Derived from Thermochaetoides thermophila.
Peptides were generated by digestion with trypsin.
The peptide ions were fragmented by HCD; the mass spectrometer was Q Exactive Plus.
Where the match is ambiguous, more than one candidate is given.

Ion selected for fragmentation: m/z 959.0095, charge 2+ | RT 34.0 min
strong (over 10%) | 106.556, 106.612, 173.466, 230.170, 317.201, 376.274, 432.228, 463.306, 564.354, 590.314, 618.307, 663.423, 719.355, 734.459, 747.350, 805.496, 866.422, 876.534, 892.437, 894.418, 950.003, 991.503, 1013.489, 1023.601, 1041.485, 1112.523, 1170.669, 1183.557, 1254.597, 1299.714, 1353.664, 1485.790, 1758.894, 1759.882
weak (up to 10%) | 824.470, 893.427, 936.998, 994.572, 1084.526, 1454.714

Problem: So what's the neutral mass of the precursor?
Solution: The neutral mass is 1916.004 Da, from (m/z − 1.00728) × 2.

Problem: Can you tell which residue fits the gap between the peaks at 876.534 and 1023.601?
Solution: They sit 147.067 apart, and that matches phenylalanine (F) (residue mass 147.068).

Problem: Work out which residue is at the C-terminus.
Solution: That is lysine (K).

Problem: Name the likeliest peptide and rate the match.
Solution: [TMT6plex]-SDWEFFAAAVTSK[TMT6plex]
Certainty: very high

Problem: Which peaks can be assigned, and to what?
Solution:
m/z 376.274: y1
m/z 463.306: y2
m/z 564.354: y3
m/z 663.423: y4
m/z 734.459: y5
m/z 805.496: y6
m/z 876.534: y7
m/z 1023.601: y8
m/z 1170.669: y9
m/z 1299.714: y10
m/z 1485.790: y11
m/z 317.201: b1
m/z 432.228: b2
m/z 618.307: b3
m/z 747.350: b4
m/z 894.418: b5
m/z 1041.485: b6
m/z 1112.523: b7
m/z 1183.557: b8
m/z 1254.597: b9
m/z 1353.664: b10
m/z 1454.714: b11
m/z 590.314: a3
m/z 719.355: a4
m/z 866.422: a5
m/z 1013.489: a6
m/z 1084.526: a7
m/z 950.003: prec-H2O++
m/z 230.170: cleaved tag

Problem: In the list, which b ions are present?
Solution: b1, b2, b3, b4, b5, b6, b7, b8, b9, b10 and b11.

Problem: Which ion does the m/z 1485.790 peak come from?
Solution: You are looking at y11 at m/z 1485.790, which corresponds to the last 11 residues (WEFFAAAVTSK), charge 1+.